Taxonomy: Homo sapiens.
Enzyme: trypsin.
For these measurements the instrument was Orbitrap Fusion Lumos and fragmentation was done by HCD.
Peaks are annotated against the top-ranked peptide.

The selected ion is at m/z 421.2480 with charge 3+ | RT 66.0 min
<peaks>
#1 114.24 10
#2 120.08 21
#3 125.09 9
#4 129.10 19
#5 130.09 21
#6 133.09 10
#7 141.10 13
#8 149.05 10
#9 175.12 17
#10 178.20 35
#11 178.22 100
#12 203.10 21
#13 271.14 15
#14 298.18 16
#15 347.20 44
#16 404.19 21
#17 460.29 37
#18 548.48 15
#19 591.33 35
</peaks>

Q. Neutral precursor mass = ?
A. Subtract 1.00728 from the m/z and multiply the result by 3: 1260.722 Da.

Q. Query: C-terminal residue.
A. Arginine (R)

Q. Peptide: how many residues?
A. Length: 10 residues.

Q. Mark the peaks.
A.
y1 +R 175.12
y3 +AT 347.20
y4 +L 460.29
y5 +M 591.33
b2 +TT 203.10
b3-18 298.18

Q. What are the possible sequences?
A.
1) TTLLK(gg)MLATR (0.99)

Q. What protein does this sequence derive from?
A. ATP-binding cassette sub-family F member 3 (ABCF3, Q9NUQ8), residues 217 to 226.

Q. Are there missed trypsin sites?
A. No missed cleavages.

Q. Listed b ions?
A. b2.